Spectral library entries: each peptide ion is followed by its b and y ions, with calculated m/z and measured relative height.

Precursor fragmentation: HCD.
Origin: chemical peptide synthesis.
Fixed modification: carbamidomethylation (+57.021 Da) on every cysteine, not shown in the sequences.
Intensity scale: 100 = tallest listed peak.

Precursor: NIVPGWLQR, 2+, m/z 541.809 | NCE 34
175.119  9.3 y1
228.134  38.6 b2
301.674  0.6 y4^2+
303.178  1.4 y2
327.203  10.8 b3
378.711  16.1 y6^2+
416.262  2.4 y3
428.245  1.4 y7^2+
602.341  3.1 y4
659.362  8.0 y5
756.415  100.0 y6
855.484  25.2 y7

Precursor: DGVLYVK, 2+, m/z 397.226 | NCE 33
147.113  100.0 y1
173.056  25.9 b2
246.181  85.4 y2
261.668  2.4 y4^2+
272.124  24.3 b3
385.208  2.1 b4
409.245  64.3 y3
522.329  98.0 y4
621.397  11.0 y5
678.419  8.9 y6

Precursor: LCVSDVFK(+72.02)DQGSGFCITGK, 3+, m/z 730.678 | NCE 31
147.113  100.0 y1
204.134  50.4 y2
305.182  73.2 y3
418.266  35.1 y4
585.266  2.9 y11^2+
782.387  3.6 y7
806.869  22.3 b14^2+
821.386  19.7 b7
926.440  67.6 y9
958.957  1.9 y17^2+
1136.529  4.9 b9
1369.642  4.8 y12

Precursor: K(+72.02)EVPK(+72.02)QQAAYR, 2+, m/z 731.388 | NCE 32
175.119  7.2 y1
330.166  74.3 b2
338.182  3.9 y2
409.219  3.9 y3
429.234  41.0 b3
468.749  1.0 y7^2+
480.257  5.3 y4
517.275  39.5 y8^2+
526.287  1.2 b4
527.282  0.1 b8^2+
566.809  11.9 y9^2+
608.315  9.2 y5
726.403  0.7 b5
736.374  12.2 y6
854.462  0.8 b6
936.490  4.6 y7
1033.542  100.0 y8
1053.557  0.2 b8
1132.611  23.2 y9
1261.654  5.0 y10

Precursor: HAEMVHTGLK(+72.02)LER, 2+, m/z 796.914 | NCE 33
175.119  21.9 y1
209.103  84.4 b2
304.162  4.4 y2
338.146  37.8 b3
417.246  4.4 y3
469.186  36.0 b4
513.291  4.9 y8^2+
568.255  37.7 b5
588.795  4.6 b10^2+
617.362  4.5 y4
692.866  8.7 y11^2+
705.314  9.5 b6
728.385  14.7 y12^2+
730.446  4.3 y5
787.467  33.8 y6
806.361  4.6 b7
888.515  57.0 y7
1025.574  100.0 y8
1124.642  47.8 y9
1255.683  37.1 y10
1384.725  62.0 y11
1455.762  26.0 y12

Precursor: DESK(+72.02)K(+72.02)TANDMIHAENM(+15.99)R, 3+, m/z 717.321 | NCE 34
175.119  32.0 y1
245.077  68.6 b2
322.154  4.4 y2
332.109  11.3 b3
387.172  29.2 y6^2+
417.198  2.0 b6^2+
436.197  13.6 y3
443.714  5.8 y7^2+
509.234  9.9 y8^2+
509.738  5.1 b8^2+
532.225  7.9 b4
565.240  22.1 y4
566.747  7.8 y9^2+
567.251  5.4 b9^2+
623.769  21.4 y10^2+
636.277  59.7 y5
659.287  31.6 y11^2+
709.811  69.0 y12^2+
773.336  100.0 y6
809.869  43.3 y13^2+
833.389  3.4 b6
886.420  27.2 y7
909.927  3.3 y14^2+
953.443  22.1 y15^2+
1017.460  17.2 y8
1018.469  7.8 b8
1132.487  9.3 y9
1133.496  7.4 b9
1246.530  11.4 y10
1264.536  2.5 b10
1317.567  12.3 y11
1418.615  8.7 y12

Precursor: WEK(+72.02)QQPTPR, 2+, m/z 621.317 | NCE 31
175.119  15.6 y1
272.172  23.8 y2
316.129  29.0 b2
322.656  0.4 b4^2+
373.219  6.4 y3
463.756  9.1 y7^2+
470.272  100.0 y4
516.245  19.8 b3
528.278  1.9 y8^2+
598.331  41.0 y5
644.304  10.1 b4
726.389  41.3 y6
772.362  12.6 b5
926.505  64.6 y7
970.463  0.3 b7
1055.548  33.8 y8

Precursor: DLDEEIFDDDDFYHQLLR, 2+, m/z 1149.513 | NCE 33
175.119  23.4 y1
229.118  35.7 b2
288.203  10.2 y2
344.145  43.5 b3
401.287  15.8 y3
473.188  28.1 b4
529.346  22.3 y4
602.230  41.3 b5
666.405  37.2 y5
715.314  8.1 b6
792.360  5.8 y12^2+
829.468  18.8 y6
848.902  4.8 y13^2+
976.536  40.7 y7
1091.563  25.3 y8
1206.590  21.8 y9
1321.617  42.8 y10
1436.644  45.2 y11
1583.713  100.0 y12
1696.797  24.0 y13

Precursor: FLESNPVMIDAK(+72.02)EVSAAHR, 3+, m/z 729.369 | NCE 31
175.119  100.0 y1
261.160  59.4 b2
271.146  5.9 y5^2+
312.178  9.4 y2
385.201  5.1 y7^2+
390.202  22.9 b3
454.252  8.1 y4
477.234  1.8 b4
520.778  4.3 y9^2+
541.284  28.5 y5
591.277  12.0 b5
640.353  29.5 y6
688.330  2.8 b6
769.395  35.2 y7
798.414  57.0 y14^2+
898.952  3.2 y16^2+
902.445  1.7 b16^2+
969.511  11.8 y8
1020.015  1.6 y18^2+
1040.548  8.3 y9
1155.575  57.3 y10
1268.659  20.7 y11
1399.700  13.9 y12
1498.768  3.3 y13
1709.864  3.9 y15

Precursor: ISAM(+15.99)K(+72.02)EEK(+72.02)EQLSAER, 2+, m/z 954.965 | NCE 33
175.119  39.7 y1
201.123  8.4 b2
272.160  14.6 b3
304.162  19.7 y2
375.199  26.2 y3
419.196  31.4 b4
462.231  75.3 y4
575.315  38.3 y5
619.312  5.4 b5
703.373  43.8 y6
748.355  6.1 b6
819.388  4.3 y12^2+
832.416  70.0 y7
877.397  6.0 b7
1032.532  57.5 y8
1161.575  87.1 y9
1290.617  100.0 y10
1490.733  58.3 y11
1637.769  5.5 y12

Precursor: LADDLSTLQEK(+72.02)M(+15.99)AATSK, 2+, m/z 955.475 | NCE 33
147.113  72.6 y1
185.128  29.5 b2
234.145  34.9 y2
300.155  26.1 b3
335.193  42.6 y3
406.230  33.4 y4
415.182  100.0 b4
477.267  51.2 y5
528.266  31.8 b5
624.302  39.6 y6
788.382  31.2 b14^2+
824.418  29.5 y7
829.430  22.3 b8
953.461  42.6 y8
1081.519  61.4 y9
1194.604  46.1 y10
1295.651  22.9 y11
1382.683  76.5 y12
1495.767  54.3 y13

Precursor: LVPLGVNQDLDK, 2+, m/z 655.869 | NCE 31
147.113  25.2 y1
213.160  23.7 b2
262.140  19.1 y2
310.213  3.1 b3
375.224  10.9 y3
416.214  4.0 y7^2+
444.725  1.7 y8^2+
480.318  0.6 b5
490.251  6.4 y4
501.267  5.2 y9^2+
549.793  100.0 y10^2+
579.386  0.9 b6
599.327  6.3 y11^2+
618.309  5.8 y5
732.352  20.8 y6
831.421  10.4 y7
888.442  92.2 y8
936.515  0.6 b9
1001.526  32.5 y9
1098.579  34.3 y10

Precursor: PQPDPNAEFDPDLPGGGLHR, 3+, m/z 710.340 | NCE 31
175.119  20.7 y1
226.119  48.8 b2
298.667  1.0 y6^2+
312.178  4.1 y2
347.193  53.8 y7^2+
403.735  10.0 y8^2+
425.262  1.5 y3
438.198  16.3 b4
482.283  2.3 y4
509.775  11.7 y10^2+
535.251  2.8 b5
539.305  7.7 y5
596.326  30.1 y6
640.823  0.6 y12^2+
649.294  11.4 b6
693.379  100.0 y7
705.344  0.4 y13^2+
720.331  12.3 b7
740.863  0.3 y14^2+
806.463  12.1 y8
846.410  2.4 y16^2+
849.374  7.8 b8
921.490  7.3 y9
952.450  1.5 y18^2+
996.442  1.8 b9
1016.480  0.5 y19^2+
1018.543  28.3 y10
1111.469  8.7 b10
1133.570  3.2 y11
1208.522  0.4 b11
1280.638  2.6 y12
1323.549  6.1 b12
1409.681  0.7 y13
1436.633  1.2 b13
1480.718  0.1 y14